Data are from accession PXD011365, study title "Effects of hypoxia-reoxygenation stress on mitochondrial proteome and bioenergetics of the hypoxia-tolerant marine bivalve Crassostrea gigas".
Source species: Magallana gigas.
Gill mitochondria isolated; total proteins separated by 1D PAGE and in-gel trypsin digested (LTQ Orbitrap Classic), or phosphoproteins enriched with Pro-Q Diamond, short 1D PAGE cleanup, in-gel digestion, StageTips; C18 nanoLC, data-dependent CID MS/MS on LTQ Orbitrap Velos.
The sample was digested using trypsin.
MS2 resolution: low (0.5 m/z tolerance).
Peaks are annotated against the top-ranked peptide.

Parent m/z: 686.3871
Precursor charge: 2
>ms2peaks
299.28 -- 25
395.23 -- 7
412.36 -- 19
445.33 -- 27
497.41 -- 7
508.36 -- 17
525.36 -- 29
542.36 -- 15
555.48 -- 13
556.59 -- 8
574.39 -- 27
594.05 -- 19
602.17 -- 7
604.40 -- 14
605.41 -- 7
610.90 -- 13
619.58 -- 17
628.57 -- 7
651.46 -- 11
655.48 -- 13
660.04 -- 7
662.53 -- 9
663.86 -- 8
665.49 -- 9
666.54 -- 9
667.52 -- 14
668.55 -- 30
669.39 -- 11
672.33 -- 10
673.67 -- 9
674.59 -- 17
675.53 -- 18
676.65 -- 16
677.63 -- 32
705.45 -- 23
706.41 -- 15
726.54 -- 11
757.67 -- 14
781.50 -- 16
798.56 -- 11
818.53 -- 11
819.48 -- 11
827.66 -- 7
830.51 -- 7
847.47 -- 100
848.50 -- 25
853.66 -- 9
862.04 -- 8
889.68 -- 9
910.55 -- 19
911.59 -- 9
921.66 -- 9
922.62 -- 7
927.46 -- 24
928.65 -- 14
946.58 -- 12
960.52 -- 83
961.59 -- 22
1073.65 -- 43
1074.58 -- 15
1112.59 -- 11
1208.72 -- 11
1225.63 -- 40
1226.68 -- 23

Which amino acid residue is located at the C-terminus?
K, that is, lysine.

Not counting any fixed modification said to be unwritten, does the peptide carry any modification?
Yes, record carbamidomethylation on C6.

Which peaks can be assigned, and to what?
b3+ at 299.28, b4-NH3+ at 395.23, b4+ at 412.36, y4+ at 445.33, a5+ at 497.41, b5-NH3+ at 508.36, b5+ at 525.36, y5+ at 574.39, y10++ at 594.05, precursor-H2O++ at 677.63, b7-NH3+ at 781.50, b7+ at 798.56, y7-NH3+ at 830.51, y7+ at 847.47, y7+ isotope at 848.50, b8-NH3+ at 910.55, b8-NH3+ isotope at 911.59, b8+ at 927.46, b8+ isotope at 928.65, y8+ at 960.52, y8+ isotope at 961.59, y9+ at 1073.65, y9+ isotope at 1074.58, b10+ at 1112.59, b11-NH3+ at 1208.72, b11+ at 1225.63, b11+ isotope at 1226.68

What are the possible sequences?
ANILLC(+57.02)LENAIK
Confidence in the match: 99%
Could also be: none